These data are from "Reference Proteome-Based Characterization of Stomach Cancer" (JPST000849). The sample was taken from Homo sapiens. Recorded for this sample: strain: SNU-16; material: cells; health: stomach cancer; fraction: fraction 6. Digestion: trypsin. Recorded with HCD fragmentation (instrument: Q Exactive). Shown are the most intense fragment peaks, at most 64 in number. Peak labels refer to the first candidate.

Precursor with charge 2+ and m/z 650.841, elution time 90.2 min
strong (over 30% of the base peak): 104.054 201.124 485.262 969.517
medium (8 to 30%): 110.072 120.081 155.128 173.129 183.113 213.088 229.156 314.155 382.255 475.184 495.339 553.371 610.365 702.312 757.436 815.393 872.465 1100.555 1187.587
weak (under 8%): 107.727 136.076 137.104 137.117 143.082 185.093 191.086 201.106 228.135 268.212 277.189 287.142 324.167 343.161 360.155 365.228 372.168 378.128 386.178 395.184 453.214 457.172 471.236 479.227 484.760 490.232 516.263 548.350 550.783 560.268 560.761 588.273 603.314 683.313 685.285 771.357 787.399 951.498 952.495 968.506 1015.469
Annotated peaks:
155.128: y1
268.212: y2
382.255: y3
495.339: y4
610.365: y5
757.436: y6
872.465: y7
969.517: y8
485.262: y8²⁺
1100.555: y9
550.783: y9²⁺
1187.587: y10
201.124: b2
137.117: y1-H2O
365.228: y3-NH3
951.498: y8-H2O
952.495: y8-NH3
183.113: b2-H2O
314.155: b3-H2O
1015.469: b9-H2O
173.129: a2
185.093: internal PD-CO
213.088: internal PD
228.135: internal LN
343.161: internal DLN
360.155: internal PDF
378.128: internal DFD
475.184: internal PDFD
490.232: internal FDLN
588.273: internal PDFDL
702.312: internal PDFDLN
104.054: imm M
120.081: imm F
Top candidate: ISMPDFDLNLK[+8.0142]
Conf.: 0.99
Competing matches: nothing close
Theoretical neutral mass: 1299.6624 Da; Intensity explained: 82%; Cleavages seen: 10 of 10; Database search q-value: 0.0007; Protein's organism: Homo sapiens; Observed mass: 1299.667 Da; Order not shown by the fragments: none